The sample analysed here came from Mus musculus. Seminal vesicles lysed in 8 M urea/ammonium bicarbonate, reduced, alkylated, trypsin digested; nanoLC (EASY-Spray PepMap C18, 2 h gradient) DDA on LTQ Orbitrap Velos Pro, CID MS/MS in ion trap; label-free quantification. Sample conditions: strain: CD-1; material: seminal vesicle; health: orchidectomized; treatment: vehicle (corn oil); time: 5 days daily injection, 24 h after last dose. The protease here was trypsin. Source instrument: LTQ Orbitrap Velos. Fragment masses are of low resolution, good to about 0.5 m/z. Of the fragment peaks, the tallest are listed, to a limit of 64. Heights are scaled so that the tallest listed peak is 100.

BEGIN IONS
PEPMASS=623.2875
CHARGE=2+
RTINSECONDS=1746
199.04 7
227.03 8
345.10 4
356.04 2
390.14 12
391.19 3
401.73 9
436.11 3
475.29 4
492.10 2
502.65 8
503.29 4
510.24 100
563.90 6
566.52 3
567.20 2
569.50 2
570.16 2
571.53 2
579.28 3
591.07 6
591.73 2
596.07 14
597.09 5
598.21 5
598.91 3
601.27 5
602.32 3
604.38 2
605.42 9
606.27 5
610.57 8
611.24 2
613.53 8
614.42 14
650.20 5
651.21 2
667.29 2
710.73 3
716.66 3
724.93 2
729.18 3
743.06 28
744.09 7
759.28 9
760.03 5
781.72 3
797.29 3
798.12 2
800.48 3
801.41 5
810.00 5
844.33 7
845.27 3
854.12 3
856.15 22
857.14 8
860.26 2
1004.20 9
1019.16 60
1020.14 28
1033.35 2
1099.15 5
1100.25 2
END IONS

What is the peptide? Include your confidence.
LIYIM[Oxidation]C[Carbamidomethyl]C[Carbamidomethyl]EK [0.99]

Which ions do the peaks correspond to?
a2 at 199.04, b2 at 227.03, b3 at 390.14, b3 isotope at 391.19, y3 at 436.11, b4 at 503.29, y7(2+) at 510.24, y4 at 596.07, y4 isotope at 597.09, parent-18(2+) at 614.42, b5 at 650.20, b5 isotope at 651.21, y5 at 743.06, y5 isotope at 744.09, y6 at 856.15, y6 isotope at 857.14, y7 at 1019.16, y7 isotope at 1020.14, b8 at 1099.15, b8 isotope at 1100.25

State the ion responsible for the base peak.
The peak at m/z 510.24 comes from y7(2+), that is, the last 7 residues (YIMCCEK), charge 2+.